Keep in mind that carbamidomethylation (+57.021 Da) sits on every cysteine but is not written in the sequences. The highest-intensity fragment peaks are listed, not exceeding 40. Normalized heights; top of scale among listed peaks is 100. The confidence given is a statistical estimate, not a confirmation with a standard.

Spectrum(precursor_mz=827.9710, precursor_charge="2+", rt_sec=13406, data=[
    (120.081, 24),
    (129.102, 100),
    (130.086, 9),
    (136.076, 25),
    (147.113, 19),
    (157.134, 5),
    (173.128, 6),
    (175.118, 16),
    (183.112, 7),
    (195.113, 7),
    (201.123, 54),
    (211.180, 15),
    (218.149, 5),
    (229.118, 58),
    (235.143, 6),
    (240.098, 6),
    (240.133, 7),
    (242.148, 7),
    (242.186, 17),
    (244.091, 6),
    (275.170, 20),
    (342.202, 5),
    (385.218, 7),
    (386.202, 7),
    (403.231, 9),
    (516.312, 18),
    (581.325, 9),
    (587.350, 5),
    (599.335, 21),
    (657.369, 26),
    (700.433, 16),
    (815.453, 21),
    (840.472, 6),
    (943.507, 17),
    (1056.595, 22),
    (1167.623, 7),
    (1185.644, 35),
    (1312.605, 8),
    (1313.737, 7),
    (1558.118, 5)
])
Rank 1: N[Deamidated]LLKELQDLALQGAK [0.99]
PTMs: deamidation on N1
Formula: C73H127N19O24
Monoisotopic mass: 1653.9301 Da
Backbone bonds with an ion: 13 of 14
Protein match: Chromogranin-A (CHGA, P10645)
Observed mass: 1653.927 Da
Assigned peaks: {"129.102": "y1-18", "130.086": "y1-17", "147.113": "y1", "201.123": "a2", "218.149": "y2", "229.118": "b2", "242.148": "int LQ", "242.186": "int LK", "244.091": "int QD", "275.170": "y3", "342.202": "b3", "385.218": "y4-18", "386.202": "y4-17", "403.231": "y4", "516.312": "y5", "581.325": "b5-18", "587.350": "y6", "599.335": "b5", "657.369": "y12^2+", "700.433": "y7", "815.453": "y8", "840.472": "b7", "943.507": "y9", "1056.595": "y10", "1167.623": "y11-18", "1185.644": "y11", "1313.737": "y12"}

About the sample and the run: The origin of the sample is Homo sapiens. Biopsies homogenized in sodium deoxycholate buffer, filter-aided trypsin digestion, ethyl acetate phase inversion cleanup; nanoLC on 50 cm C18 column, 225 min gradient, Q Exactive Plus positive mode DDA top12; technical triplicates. Conditions of this sample: material: colon mucosa biopsy; clinical group: rheumatoid arthritis, gastrointestinal healthy; method: label-free LC-MS/MS, Q Exactive Plus, positive DDA. Fragmented by HCD.